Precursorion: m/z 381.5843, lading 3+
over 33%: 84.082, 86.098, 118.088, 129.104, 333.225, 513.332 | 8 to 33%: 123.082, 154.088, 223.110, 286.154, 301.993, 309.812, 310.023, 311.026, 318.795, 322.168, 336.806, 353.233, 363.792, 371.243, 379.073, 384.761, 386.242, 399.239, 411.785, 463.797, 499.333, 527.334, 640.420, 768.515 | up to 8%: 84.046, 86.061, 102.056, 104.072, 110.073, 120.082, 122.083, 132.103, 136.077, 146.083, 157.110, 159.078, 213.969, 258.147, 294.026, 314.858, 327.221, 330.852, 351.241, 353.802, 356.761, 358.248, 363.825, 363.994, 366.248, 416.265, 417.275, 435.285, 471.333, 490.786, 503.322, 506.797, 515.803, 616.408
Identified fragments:
84.046,E-H2O immonium
84.082,K-NH3 immonium
86.098,L/I immonium
102.056,E immonium
118.088,y1+
258.147,b2+
371.243,b3+
386.242,internal KEK
435.285,b7++
499.333,internal LKEK
513.332,b8++
Top hit: KELLKEKRV, probability 0.65
Precursor neutral mass: 1141.731 Da

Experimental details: Species sampled: Homo sapiens. Sample conditions: strain: HAP1; material: cultured cells; extract: HLA class I immunopeptides (W6/32 immunoprecipitation). The peptides were measured without protease digestion. Fragmentation: HCD; instrument: Q Exactive HF.